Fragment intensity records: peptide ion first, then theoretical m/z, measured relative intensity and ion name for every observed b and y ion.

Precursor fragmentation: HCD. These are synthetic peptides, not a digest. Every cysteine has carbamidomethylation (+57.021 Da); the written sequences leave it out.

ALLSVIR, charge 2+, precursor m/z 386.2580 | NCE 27
mz=175.119 int=70 [y(1)]
mz=185.128 int=340 [b(2)]
mz=288.203 int=40 [y(2)]
mz=294.197 int=30 [y(5)^2]
mz=298.213 int=20 [b(3)]
mz=387.271 int=110 [y(3)]
mz=474.303 int=669 [y(4)]
mz=587.388 int=999 [y(5)]
mz=700.472 int=20 [y(6)]

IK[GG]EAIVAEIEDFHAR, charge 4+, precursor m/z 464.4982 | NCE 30
mz=175.119 int=120 [y(1)]
mz=192.111 int=30 [y(3)^2]
mz=246.156 int=200 [y(2)]
mz=265.645 int=90 [y(4)^2]
mz=278.658 int=20 [b(4)^2]
mz=323.159 int=80 [y(5)^2]
mz=335.200 int=10 [b(5)^2]
mz=356.229 int=70 [b(2)]
mz=383.215 int=220 [y(3)]
mz=384.734 int=20 [b(6)^2]
mz=387.680 int=190 [y(6)^2]
mz=396.200 int=20 [y(10)^3]
mz=444.222 int=689 [y(7)^2]
mz=485.272 int=70 [b(3)]
mz=508.743 int=220 [y(8)^2]
mz=530.283 int=300 [y(4)]
mz=544.262 int=619 [y(9)^2]
mz=556.309 int=619 [b(4)]
mz=593.796 int=100 [y(10)^2]
mz=645.310 int=539 [y(5)]
mz=669.393 int=999 [b(5)]
mz=768.461 int=190 [b(6)]
mz=774.353 int=969 [y(6)]
mz=839.499 int=30 [b(7)]
mz=887.437 int=430 [y(7)]
mz=1016.480 int=110 [y(8)]
mz=1087.517 int=50 [y(9)]

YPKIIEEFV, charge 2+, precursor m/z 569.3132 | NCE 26
mz=118.086 int=250 [y(1)]
mz=261.123 int=30 [b(2)]
mz=265.155 int=410 [y(2)]
mz=372.718 int=10 [b(6)^2]
mz=389.218 int=30 [b(3)]
mz=394.197 int=20 [y(3)]
mz=437.239 int=170 [b(7)^2]
mz=487.781 int=100 [y(8)^2]
mz=502.302 int=50 [b(4)]
mz=510.774 int=170 [b(8)^2]
mz=523.240 int=20 [y(4)]
mz=615.386 int=110 [b(5)]
mz=744.429 int=160 [b(6)]
mz=873.472 int=999 [b(7)]
mz=877.503 int=40 [y(7)]
mz=974.556 int=80 [y(8)]
mz=1020.540 int=440 [b(8)]

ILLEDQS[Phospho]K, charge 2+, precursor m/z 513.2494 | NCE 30
mz=147.113 int=250 [y(1)]
mz=227.175 int=679 [b(2)]
mz=557.197 int=130 [y(4)]
mz=686.239 int=150 [y(5)]
mz=799.323 int=999 [y(6)]
mz=912.407 int=330 [y(7)]

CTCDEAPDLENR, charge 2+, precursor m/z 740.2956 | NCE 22
mz=175.119 int=30 [y(1)]
mz=262.086 int=180 [b(2)]
mz=289.162 int=100 [y(2)]
mz=418.204 int=90 [y(3)]
mz=422.116 int=90 [b(3)]
mz=531.289 int=70 [y(4)]
mz=537.143 int=130 [b(4)]
mz=609.756 int=100 [y(10)^2]
mz=646.315 int=20 [y(5)]
mz=660.280 int=40 [y(11)^2]
mz=666.186 int=190 [b(5)]
mz=737.223 int=300 [b(6)]
mz=743.368 int=999 [y(6)]
mz=814.405 int=410 [y(7)]
mz=943.448 int=150 [y(8)]
mz=1058.475 int=200 [y(9)]
mz=1062.387 int=40 [b(9)]
mz=1191.429 int=40 [b(10)]
mz=1218.505 int=330 [y(10)]

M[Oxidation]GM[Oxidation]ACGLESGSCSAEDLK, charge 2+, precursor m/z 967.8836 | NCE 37
mz=147.113 int=330 [y(1)]
mz=205.064 int=649 [b(2)]
mz=260.197 int=559 [y(2)]
mz=352.100 int=999 [b(3)]
mz=375.224 int=320 [y(3)]
mz=423.137 int=200 [b(4)]
mz=504.266 int=280 [y(4)]
mz=575.304 int=280 [y(5)]
mz=583.167 int=40 [b(5)]
mz=640.189 int=40 [b(6)]
mz=662.336 int=290 [y(6)]
mz=753.273 int=30 [b(7)]
mz=822.366 int=170 [y(7)]
mz=882.315 int=20 [b(8)]
mz=909.398 int=160 [y(8)]
mz=966.420 int=260 [y(9)]
mz=1053.452 int=440 [y(10)]
mz=1182.494 int=300 [y(11)]
mz=1295.578 int=60 [y(12)]
mz=1352.600 int=260 [y(13)]
mz=1512.630 int=70 [y(14)]
mz=1583.668 int=50 [y(15)]

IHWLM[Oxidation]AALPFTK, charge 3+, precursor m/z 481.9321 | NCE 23
mz=147.113 int=20 [y(1)]
mz=246.644 int=160 [y(4)^2]
mz=248.160 int=70 [y(2)]
mz=251.150 int=60 [b(2)]
mz=303.186 int=110 [y(5)^2]
mz=338.705 int=30 [y(6)^2]
mz=349.178 int=320 [b(5)^2]
mz=374.224 int=30 [y(7)^2]
mz=384.697 int=270 [b(6)^2]
mz=395.229 int=40 [y(3)]
mz=420.215 int=370 [b(7)^2]
mz=437.230 int=60 [b(3)]
mz=447.741 int=70 [y(8)^2]
mz=476.757 int=50 [b(8)^2]
mz=492.282 int=999 [y(4)]
mz=504.283 int=10 [y(9)^2]
mz=525.284 int=10 [b(9)^2]
mz=550.314 int=190 [b(4)]
mz=597.323 int=20 [y(10)^2]
mz=605.366 int=470 [y(5)]
mz=676.403 int=220 [y(6)]
mz=697.349 int=120 [b(5)]
mz=747.440 int=310 [y(7)]
mz=768.386 int=280 [b(6)]
mz=839.423 int=330 [b(7)]
mz=894.475 int=10 [y(8)]
mz=952.507 int=60 [b(8)]

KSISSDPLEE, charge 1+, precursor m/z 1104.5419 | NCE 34
mz=216.134 int=40 [b(2)]
mz=277.103 int=60 [y(2)]
mz=329.218 int=100 [b(3)]
mz=390.187 int=30 [y(3)]
mz=416.250 int=80 [b(4)]
mz=487.240 int=420 [y(4)]
mz=503.282 int=90 [b(5)]
mz=602.267 int=40 [y(5)]
mz=618.309 int=999 [b(6)]
mz=715.362 int=30 [b(7)]
mz=776.331 int=10 [y(7)]
mz=828.446 int=110 [b(8)]
mz=889.415 int=10 [y(8)]
mz=957.489 int=120 [b(9)]